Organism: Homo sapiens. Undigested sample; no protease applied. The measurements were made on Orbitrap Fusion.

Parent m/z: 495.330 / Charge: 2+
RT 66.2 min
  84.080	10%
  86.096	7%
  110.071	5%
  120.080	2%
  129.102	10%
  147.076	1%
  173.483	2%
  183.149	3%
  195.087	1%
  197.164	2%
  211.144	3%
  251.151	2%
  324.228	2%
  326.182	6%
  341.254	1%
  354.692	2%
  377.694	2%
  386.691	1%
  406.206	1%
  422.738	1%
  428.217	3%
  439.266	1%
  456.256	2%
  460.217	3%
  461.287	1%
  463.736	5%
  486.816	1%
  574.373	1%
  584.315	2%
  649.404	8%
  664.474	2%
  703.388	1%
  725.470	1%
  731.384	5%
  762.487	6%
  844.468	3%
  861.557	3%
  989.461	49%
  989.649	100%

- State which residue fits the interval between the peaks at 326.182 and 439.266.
  With a residue mass of 113.084, leucine or isoleucine (L/I) matches the gap of 113.084.

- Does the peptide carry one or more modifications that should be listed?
  No reportable modification.

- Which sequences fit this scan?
  KVLPILHGL
Reliability: 99%

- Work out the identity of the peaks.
  imm(K-NH3) 84.080, imm(L/I) 86.096, imm(H) 110.071, b2-NH3 211.144, b3-NH3 324.228, y3 326.182, b3 341.254, y4 439.266, p-NH3++ 486.816, y6 649.404, b6 664.474, y7 762.487, y8 861.557, p 989.649

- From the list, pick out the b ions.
  b3 and b6.

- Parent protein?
  Arf-GAP with Rho-GAP domain, ANK repeat and PH domain-containing protein 1 (ARAP1, Q96P48), residues 1240 to 1248.

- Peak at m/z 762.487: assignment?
  The identity of the m/z 762.487 peak is y7: the last 7 residues (LPILHGL), charge 1+.

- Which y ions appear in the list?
  y3, y4, y6, y7 and y8.